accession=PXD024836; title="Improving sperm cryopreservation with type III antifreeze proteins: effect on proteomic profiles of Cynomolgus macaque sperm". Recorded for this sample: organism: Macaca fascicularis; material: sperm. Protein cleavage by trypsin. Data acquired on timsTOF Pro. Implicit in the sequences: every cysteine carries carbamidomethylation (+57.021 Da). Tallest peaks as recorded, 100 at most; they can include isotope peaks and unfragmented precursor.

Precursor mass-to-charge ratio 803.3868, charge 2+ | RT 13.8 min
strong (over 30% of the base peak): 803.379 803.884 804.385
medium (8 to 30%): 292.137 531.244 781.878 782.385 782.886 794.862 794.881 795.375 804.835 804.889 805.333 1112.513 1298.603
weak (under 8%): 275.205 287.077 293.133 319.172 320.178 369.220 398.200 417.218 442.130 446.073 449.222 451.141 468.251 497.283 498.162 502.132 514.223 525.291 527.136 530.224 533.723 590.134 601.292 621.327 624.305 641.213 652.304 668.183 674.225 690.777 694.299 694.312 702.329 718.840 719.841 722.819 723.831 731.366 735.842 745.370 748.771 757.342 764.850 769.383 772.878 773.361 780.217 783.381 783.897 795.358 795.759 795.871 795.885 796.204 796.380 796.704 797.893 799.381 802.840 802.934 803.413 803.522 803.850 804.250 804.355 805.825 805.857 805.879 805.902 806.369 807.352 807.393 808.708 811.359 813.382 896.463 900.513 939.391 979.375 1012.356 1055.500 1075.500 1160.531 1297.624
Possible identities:
1. K[+43.0058]HGQGTFIYPDGSR (90%)
Modified residues: carbamylation on K1
Precursor mass error: -6.5 ppm
Share of listed intensity explained: 13%
Cleavages seen: 8 of 13
Ion assignments:
y5: 531.24
precursor-NH3^2: 794.88
b2-NH3: 292.14
y10: 1112.51
y3: 319.17
y6: 694.31
b6: 652.30
y9: 1055.50
b7: 799.38
y5-NH3: 514.22
y3 M+1: 320.18
y12: 1297.62
y7: 807.39